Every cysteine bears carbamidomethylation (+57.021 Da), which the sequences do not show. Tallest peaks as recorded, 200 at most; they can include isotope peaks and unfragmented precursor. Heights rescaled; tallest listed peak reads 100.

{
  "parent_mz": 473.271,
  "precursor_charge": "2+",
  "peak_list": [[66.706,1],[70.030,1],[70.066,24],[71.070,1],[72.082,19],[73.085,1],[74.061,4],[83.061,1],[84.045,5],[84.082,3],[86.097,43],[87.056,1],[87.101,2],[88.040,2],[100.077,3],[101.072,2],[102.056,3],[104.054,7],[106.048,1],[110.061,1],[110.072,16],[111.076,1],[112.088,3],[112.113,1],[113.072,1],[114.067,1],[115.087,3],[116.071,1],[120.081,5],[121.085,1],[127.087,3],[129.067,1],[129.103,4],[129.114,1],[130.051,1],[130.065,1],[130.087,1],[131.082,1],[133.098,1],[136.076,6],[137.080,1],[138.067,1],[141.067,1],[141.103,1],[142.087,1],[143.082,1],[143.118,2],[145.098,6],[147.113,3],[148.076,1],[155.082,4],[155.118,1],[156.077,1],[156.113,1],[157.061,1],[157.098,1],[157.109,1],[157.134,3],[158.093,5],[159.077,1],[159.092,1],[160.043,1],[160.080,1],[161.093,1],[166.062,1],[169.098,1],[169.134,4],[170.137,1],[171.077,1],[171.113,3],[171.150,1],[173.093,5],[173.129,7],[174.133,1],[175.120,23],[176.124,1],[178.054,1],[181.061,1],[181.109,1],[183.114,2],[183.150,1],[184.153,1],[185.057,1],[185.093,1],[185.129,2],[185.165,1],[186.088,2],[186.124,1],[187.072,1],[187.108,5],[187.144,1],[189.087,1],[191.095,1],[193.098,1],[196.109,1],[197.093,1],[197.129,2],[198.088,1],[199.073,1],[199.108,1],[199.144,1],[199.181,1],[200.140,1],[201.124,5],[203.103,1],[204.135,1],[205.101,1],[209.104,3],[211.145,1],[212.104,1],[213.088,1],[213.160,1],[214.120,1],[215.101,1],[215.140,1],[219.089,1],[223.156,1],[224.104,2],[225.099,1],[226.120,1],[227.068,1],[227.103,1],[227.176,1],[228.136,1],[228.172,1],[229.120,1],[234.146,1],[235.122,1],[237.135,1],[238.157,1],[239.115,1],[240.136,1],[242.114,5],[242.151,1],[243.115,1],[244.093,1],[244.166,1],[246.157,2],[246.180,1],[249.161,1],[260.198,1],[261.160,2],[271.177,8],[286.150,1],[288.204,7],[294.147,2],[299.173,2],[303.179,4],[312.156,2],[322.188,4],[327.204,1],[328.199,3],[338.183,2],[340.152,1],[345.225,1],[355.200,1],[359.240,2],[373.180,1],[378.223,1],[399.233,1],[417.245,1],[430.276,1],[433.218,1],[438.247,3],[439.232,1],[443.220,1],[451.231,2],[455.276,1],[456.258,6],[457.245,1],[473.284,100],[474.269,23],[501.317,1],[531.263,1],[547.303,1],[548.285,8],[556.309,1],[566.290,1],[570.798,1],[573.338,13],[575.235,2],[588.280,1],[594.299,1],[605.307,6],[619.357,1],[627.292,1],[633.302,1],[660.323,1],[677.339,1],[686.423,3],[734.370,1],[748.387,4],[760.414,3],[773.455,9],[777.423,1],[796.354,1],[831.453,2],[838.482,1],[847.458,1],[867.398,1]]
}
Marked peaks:
m/z 72.082: imm V
m/z 73.085: imm V+i
m/z 74.061: imm T
m/z 84.045: imm E-18
m/z 86.097: imm L/I
m/z 87.101: imm L/I+i
m/z 102.056: imm E
m/z 112.088: imm R-17
m/z 129.103: VG-28 internal
m/z 129.114: imm R
m/z 145.098: a2
m/z 155.082: b2-18
m/z 157.098: VG internal
m/z 157.109: y1-18
m/z 158.093: y1-17
m/z 159.077: GE-28 internal
m/z 161.093: TS-28 internal
m/z 171.077: TS-18 internal
m/z 173.093: b2
m/z 173.129: SL-28 internal
m/z 174.133: SL-28 internal+i
m/z 175.120: y1
m/z 176.124: y1+i
m/z 183.114: SL-18 internal
m/z 185.165: LV-28 internal
m/z 187.072: GE internal
m/z 189.087: TS internal
m/z 201.124: SL internal
m/z 213.160: LV internal
m/z 242.114: b3-18
m/z 243.115: b3-18+i
m/z 271.177: y2-17
m/z 288.204: y2
m/z 355.200: b4-18
m/z 378.223: y7-18^2
m/z 399.233: y3-18
m/z 417.245: y3
m/z 456.258: y4-18
m/z 457.245: y4-17
m/z 556.309: y5-17
m/z 573.338: y5
m/z 686.423: y6
m/z 773.455: y7
Candidates, best first:
1. ATSLVGELR: 0.95
Modified residues: none; Theoretical neutral mass: 944.5291 Da; Matched intensity: 36%; Bond coverage: 6 of 8; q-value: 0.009; Source protein: ATP-grasp domain-containing protein (SRIMR7_39975, A0ABY3ZES8); Position in protein: 59-67; Observed mass: 944.527 Da; Order taken from the database: A1-T2, V5-G6

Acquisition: This sample is of Streptomyces rimosus subsp. rimosus origin. Recorded for this sample: material: cells. Digestion enzyme: trypsin. Instrument | Q Exactive HF. Multiply charged fragments may be listed at their singly charged m/z, since the data were charge-deconvoluted.